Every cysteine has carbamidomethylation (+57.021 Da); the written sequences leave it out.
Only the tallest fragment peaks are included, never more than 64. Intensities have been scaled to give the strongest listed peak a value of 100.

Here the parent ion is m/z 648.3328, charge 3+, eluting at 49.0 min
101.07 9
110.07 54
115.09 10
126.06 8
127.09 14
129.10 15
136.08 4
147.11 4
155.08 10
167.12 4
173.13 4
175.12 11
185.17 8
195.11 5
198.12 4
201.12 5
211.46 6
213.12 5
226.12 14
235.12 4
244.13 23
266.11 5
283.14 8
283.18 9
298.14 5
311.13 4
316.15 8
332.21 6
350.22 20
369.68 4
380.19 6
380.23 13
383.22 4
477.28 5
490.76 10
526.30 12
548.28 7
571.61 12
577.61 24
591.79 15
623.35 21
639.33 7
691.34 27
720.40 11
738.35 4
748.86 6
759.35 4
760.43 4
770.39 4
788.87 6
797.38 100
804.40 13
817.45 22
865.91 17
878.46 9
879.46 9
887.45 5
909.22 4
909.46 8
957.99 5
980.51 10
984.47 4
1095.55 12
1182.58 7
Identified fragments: y(1) +R at 175.12; y(3) +AH at 383.22; y(6) +PEE at 738.35; y(6)++ at 369.68; y(12)++ at 691.34; y(13)++ +D at 748.86; y(14)++ +P at 797.38; y(15)++ +H at 865.91; y(15)+++ at 577.61; b(3) +VIH at 350.22; y(14)-NH3++ at 788.87; b(3)-H2O at 332.21; a(2) at 185.17; imm. H at 110.07
Proposed sequence: VIHPDTGRELSPEEAHR, fairly confident, 90%
PTMs: none
Molecular formula: C82H131N27O28
Calculated mass: 1941.9657 Da
Cleavages seen: 7 of 16
Residues the ladder does not order: V1-I2, T6-S11, P12-E14, A15-H16

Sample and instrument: Sample organism: Homo sapiens. The sample: material: stimulated saliva; extract: LysC and trypsin digest; method: nano-LC C18 reversed phase, Q Exactive HF, top12 DDA HCD. The spectra were recorded with HCD fragmentation.